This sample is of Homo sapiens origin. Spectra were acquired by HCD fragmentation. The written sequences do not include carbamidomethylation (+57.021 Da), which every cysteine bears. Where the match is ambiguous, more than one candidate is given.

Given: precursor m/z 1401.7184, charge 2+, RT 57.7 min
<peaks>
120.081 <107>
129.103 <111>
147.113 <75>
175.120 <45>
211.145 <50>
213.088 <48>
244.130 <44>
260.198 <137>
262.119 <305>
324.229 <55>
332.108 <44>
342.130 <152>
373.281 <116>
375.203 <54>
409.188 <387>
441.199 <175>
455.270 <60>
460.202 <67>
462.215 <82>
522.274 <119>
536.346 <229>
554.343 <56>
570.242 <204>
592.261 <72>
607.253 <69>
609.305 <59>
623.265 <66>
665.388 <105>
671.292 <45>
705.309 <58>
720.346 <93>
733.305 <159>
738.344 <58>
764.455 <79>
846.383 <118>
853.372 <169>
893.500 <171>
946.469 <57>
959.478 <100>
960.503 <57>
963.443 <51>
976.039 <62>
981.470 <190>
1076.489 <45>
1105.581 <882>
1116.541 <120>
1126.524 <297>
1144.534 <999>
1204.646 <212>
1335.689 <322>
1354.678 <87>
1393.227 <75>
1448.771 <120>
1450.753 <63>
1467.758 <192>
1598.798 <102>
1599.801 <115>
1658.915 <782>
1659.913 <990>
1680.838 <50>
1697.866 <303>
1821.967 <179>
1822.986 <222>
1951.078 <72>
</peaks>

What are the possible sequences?
FNFLSEDKYPLIMVPDEVEYLLK (0.99)

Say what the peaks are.
147.113  y1 +K
260.198  y2 +L
373.281  y3 +L
536.346  y4 +Y
665.388  y5 +E
764.455  y6 +V
893.500  y7 +E
1105.581  y9 +PD
1204.646  y10 +V
1335.689  y11 +M
1448.771  y12 +I
1658.915  y14 +PL
1821.967  y15 +Y
262.119  b2 +FN
409.188  b3 +F
522.274  b4 +L
609.305  b5 +S
738.344  b6 +E
853.372  b7 +D
981.470  b8 +K
1144.534  b9 +Y
1354.678  b11 +PL
1467.758  b12 +I
1598.798  b13 +M
1697.866  b14 +V
129.103  y1-H2O
1126.524  b9-H2O
1680.838  b14-NH3
946.469  b16-H2O²⁺
1116.541  a9
211.145  int. PL
213.088  int. PD
244.130  int. DK
324.229  int. PLI
332.108  int. SED
342.130  int. PDE
375.203  int. NFL
441.199  int. VPDE
455.270  int. PLIM
460.202  int. SEDK
570.242  int. PDEVE
733.305  int. PDEVEY
120.081  imm(F)
1599.801  b13 M+1
1659.913  y14 M+1

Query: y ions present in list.
y1, y2, y3, y4, y5, y6, y7, y9, y10, y11, y12, y14 and y15.

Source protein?
Differentially expressed in FDCP 6 homolog (DEF6, Q9H4E7), residues 125 to 147.

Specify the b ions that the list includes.
b2, b3, b4, b5, b6, b7, b8, b9, b11, b12, b13 and b14.

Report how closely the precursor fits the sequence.
Expected m/z 1401.7192; deviation -0.5 ppm.